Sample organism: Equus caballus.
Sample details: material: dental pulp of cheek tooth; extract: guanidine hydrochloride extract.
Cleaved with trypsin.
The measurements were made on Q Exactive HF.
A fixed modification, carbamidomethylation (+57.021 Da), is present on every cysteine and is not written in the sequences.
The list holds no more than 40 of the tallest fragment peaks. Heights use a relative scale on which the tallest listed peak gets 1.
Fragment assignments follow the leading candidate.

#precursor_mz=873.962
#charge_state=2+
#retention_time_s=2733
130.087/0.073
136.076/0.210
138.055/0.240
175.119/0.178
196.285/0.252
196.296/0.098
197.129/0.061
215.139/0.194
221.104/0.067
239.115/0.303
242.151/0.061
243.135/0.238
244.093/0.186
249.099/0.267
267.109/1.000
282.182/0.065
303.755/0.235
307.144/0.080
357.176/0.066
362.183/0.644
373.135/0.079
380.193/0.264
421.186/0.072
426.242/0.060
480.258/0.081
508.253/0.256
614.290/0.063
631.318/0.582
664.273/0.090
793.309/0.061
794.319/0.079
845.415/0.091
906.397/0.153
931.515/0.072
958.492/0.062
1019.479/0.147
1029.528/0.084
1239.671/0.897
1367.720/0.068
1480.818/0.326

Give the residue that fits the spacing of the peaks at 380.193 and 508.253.
Delta = 128.060; match: glutamine (Q) (residue mass 128.059).

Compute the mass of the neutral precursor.
From (m/z − 1.00728) × 2 we get 1745.909 Da.

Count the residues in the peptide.
The peptide has 16 residues.

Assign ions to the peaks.
m/z 175.119: y(1)
m/z 631.318: y(6)
m/z 845.415: y(8)
m/z 958.492: y(9)
m/z 1029.528: y(10)
m/z 1239.671: y(12)
m/z 1367.720: y(13)
m/z 1480.818: y(14)
m/z 267.109: b(2)
m/z 380.193: b(3)
m/z 508.253: b(4)
m/z 614.290: y(6)-NH3
m/z 249.099: b(2)-H2O
m/z 362.183: b(3)-H2O
m/z 239.115: a(2)
m/z 480.258: a(4)
m/z 242.151: LQ internal
m/z 244.093: DQ internal
m/z 282.182: PLA internal

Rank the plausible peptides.
HELQPLAIVDQGPSSR
ID confidence: confident, 99%
Likely co-fragmented peptide: LEEDQIILEDQNCK (2+, m/z 873.92): b(2) 243.135, y(2) 307.144, y(3) 421.186, y(5) 664.273, y(7) 906.397, y(8) 1019.479